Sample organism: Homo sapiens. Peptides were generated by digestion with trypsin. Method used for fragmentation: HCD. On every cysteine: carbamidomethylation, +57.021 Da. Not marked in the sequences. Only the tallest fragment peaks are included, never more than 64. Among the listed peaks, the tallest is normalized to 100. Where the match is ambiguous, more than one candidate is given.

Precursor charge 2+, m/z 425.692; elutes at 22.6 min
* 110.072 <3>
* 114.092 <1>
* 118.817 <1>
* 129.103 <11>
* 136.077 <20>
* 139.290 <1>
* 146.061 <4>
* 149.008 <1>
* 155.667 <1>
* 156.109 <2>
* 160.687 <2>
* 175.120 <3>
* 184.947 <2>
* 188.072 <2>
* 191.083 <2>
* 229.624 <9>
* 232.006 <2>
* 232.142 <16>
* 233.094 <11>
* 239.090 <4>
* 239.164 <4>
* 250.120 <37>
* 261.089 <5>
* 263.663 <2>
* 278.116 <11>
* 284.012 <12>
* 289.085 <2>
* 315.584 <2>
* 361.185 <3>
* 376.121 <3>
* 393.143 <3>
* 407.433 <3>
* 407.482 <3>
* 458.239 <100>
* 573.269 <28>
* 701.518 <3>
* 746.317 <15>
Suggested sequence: NYDPEGR 0.98
Calculated monoisotopic mass: 849.3617 Da
Share of listed intensity explained: 71%
Cleavages seen: 5 of 6
Protein match: RAS guanyl-releasing protein 4 (RASGRP4, Q8TDF6)
Location: 477-483
Taxon: Homo sapiens
Stretches of unproven order: N1-Y2
Fragment ions: 458.24 y4, 250.12 a2, 573.27 y5, 136.08 immonium Y, 232.14 y2, 278.12 b2, 229.62 y4 2+, 261.09 b2-NH3, 175.12 y1, 361.19 y3, 393.14 b3, 376.12 b3-NH3